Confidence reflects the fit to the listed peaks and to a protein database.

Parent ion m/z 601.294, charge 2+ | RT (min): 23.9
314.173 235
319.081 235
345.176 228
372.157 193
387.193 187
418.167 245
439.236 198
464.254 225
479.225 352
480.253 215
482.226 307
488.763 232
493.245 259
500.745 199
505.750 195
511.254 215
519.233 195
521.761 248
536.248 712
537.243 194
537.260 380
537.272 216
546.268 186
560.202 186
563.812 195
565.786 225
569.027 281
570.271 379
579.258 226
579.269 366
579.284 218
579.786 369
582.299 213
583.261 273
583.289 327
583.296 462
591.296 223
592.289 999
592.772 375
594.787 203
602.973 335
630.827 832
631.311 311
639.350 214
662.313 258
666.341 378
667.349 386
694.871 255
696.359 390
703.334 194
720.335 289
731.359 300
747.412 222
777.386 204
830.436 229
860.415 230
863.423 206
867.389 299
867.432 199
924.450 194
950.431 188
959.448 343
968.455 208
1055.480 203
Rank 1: TYRDPSFTSK
Probability: 98%
Could also be: none
Mods: none
Explained intensity: 22%
Bond coverage: 5 of 9
Observed mass: 1200.573 Da
Stretches of unproven order: T1-D4, P5-S6
Fragment assignments: 592.289 -> p-H2O(2+), 536.248 -> b4, 666.341 -> y6, 592.772 -> p-NH3(2+), 867.389 -> b7, 720.335 -> b6, 464.254 -> y4-H2O, 968.455 -> b8, 1055.480 -> b9, 519.233 -> b9-H2O(2+), 950.431 -> b8-H2O

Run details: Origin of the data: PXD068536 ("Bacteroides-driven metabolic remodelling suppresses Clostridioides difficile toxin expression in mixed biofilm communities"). The origin of the sample is Phocaeicola dorei CL02T00C15. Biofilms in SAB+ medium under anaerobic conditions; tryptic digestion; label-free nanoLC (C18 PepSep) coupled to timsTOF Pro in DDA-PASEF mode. Sample conditions: strain: CL02T00C15; medium: SAB+ broth. The proteins were cleaved with trypsin. The instrument in this experiment was timsTOF Pro.